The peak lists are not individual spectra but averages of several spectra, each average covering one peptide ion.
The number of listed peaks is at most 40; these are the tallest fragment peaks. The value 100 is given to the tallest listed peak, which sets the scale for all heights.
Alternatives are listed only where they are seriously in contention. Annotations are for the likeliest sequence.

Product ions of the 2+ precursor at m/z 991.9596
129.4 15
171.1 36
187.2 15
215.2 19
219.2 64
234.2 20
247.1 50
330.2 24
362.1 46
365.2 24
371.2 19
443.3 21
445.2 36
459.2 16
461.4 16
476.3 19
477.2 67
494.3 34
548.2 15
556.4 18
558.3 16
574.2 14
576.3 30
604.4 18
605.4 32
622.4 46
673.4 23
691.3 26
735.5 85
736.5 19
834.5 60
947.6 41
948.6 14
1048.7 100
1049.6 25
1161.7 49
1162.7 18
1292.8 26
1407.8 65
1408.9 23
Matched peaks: 219.2 (a2) | 234.2 (y2) | 247.1 (b2) | 362.1 (b3) | 365.2 (y3) | 459.2 (b4-H2O) | 476.3 (y4-H2O) | 477.2 (b4) | 494.3 (y4) | 548.2 (a5) | 558.3 (b5-H2O) | 576.3 (b5) | 604.4 (y5-H2O) | 622.4 (y5) | 673.4 (b6-H2O) | 691.3 (b6) | 735.5 (y6) | 736.5 (y6 M+1) | 834.5 (y7) | 947.6 (y8) | 948.6 (y8 M+1) | 1048.7 (y9) | 1049.6 (y9 M+1) | 1161.7 (y10) | 1162.7 (y10 M+1) | 1292.8 (y11) | 1407.8 (y12) | 1408.9 (y12 M+1)
Proposed sequence: DMDDVDMLTLVIQEMSK
Certainty: 99%
Close rivals: n/a
Mods: none | Elemental formula: C82H139N19O31S3 | Calculated monoisotopic mass: 1981.9047 Da | Stretches of unproven order: D1-M2, S16-K17

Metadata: Sampled organism(s): Zea mays. The experiment used HCD for fragmentation. Fragment masses are of low resolution, good to about 0.5 m/z.